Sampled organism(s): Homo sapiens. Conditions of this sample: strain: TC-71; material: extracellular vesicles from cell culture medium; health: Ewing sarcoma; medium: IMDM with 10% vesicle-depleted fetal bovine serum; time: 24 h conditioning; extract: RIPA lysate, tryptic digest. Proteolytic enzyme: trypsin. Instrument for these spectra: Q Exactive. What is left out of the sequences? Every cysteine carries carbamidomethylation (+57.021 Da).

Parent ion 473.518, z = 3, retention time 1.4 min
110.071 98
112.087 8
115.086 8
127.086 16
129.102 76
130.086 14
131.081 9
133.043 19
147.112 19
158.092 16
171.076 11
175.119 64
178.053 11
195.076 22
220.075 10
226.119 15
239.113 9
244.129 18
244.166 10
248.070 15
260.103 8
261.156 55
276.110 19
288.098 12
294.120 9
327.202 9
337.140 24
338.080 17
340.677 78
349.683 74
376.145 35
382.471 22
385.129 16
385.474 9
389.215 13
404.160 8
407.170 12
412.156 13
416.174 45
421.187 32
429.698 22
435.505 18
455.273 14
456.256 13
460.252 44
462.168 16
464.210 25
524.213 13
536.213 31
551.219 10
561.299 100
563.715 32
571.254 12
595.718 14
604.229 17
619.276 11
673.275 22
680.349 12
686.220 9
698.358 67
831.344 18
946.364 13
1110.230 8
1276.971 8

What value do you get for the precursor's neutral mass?
(m/z − 1.00728) × 3 = 1417.532 Da.

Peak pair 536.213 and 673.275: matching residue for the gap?
The difference is 137.062, which corresponds to histidine (H), residue mass 137.059.

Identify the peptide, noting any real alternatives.
NPCTDGTHDCNK (prob. 0.99)

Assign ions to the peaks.
147.11: y1 | 261.16: y2 | 131.08: y2²⁺ | 421.19: y3 | 536.21: y4 | 673.28: y5 | 337.14: y5²⁺ | 831.34: y7 | 416.17: y7²⁺ | 946.36: y8 | 524.21: y9²⁺ | 604.23: y10²⁺ | 435.51: y11³⁺ | 129.10: y1-H2O | 130.09: y1-NH3 | 244.13: y2-NH3 | 404.16: y3-NH3 | 407.17: y7-H2O²⁺ | 595.72: y10-NH3²⁺ | 195.08: b2-NH3 | 110.07: immonium H | 133.04: immonium C(cam)